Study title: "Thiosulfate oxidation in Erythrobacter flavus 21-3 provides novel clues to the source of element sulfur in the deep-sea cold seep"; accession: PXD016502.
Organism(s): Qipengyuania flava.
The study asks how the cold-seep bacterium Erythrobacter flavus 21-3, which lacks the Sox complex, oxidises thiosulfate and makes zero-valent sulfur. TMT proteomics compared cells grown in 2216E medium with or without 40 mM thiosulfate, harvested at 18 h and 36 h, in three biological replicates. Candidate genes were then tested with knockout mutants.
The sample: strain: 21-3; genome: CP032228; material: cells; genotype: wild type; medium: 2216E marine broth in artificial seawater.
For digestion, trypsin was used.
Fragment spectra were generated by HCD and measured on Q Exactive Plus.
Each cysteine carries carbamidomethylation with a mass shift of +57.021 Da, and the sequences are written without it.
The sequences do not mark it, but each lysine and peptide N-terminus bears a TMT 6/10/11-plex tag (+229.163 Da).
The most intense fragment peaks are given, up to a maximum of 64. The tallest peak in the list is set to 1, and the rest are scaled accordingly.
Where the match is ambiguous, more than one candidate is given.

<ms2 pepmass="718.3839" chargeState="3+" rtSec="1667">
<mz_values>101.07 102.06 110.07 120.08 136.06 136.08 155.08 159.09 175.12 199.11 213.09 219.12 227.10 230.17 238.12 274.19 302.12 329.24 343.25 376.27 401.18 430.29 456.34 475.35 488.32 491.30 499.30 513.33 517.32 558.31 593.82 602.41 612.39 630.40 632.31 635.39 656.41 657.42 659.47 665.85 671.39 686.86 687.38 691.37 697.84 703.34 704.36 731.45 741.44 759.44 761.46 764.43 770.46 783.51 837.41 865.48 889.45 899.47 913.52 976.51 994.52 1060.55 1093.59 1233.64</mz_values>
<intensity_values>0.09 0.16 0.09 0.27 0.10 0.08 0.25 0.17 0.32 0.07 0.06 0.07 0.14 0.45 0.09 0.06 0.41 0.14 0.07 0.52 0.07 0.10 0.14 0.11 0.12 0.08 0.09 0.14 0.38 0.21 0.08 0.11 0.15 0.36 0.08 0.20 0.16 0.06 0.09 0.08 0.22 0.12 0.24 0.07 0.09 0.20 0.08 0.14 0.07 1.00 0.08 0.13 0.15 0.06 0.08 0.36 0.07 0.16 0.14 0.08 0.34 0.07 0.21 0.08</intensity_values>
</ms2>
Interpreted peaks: 175.12 y1 +R, 274.19 y2 +V, 488.32 y4 +TL, 635.39 y5 +F, 764.43 y6 +E, 865.48 y7 +T, 994.52 y8 +E, 1093.59 y9 +V, 329.24 b1 +V, 430.29 b2 +T, 517.32 b3 +S, 630.40 b4 +I, 759.44 b5 +E, 913.52 b7 +PG, 1060.55 b8 +M[Oxidation], 976.51 y8-18, 1233.64 y11-64, 499.30 b3-18, 612.39 b4-18, 602.41 a4, 731.45 a5, 155.08 internal PG, 199.11 internal EP-28, 227.10 internal EP, 302.12 internal PGM[Oxidation], 401.18 internal PGM[Oxidation]V, 102.06 imm(E), 120.08 imm(F), 230.17 tag ion
Top hit: VTSIEPGM[Oxidation]VETEFTLVR
Estimated confidence: 99%
Modified residues: oxidation on M8 | Elemental formula: C92[13C]4H158N21[15N]O31S | Theoretical neutral mass: 2152.1289 Da | Intensity explained: 60% | Bond coverage: 14 of 16 | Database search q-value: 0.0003 | Observed mass: 2152.130 Da | Order not shown by the fragments: P6-G7, T14-L15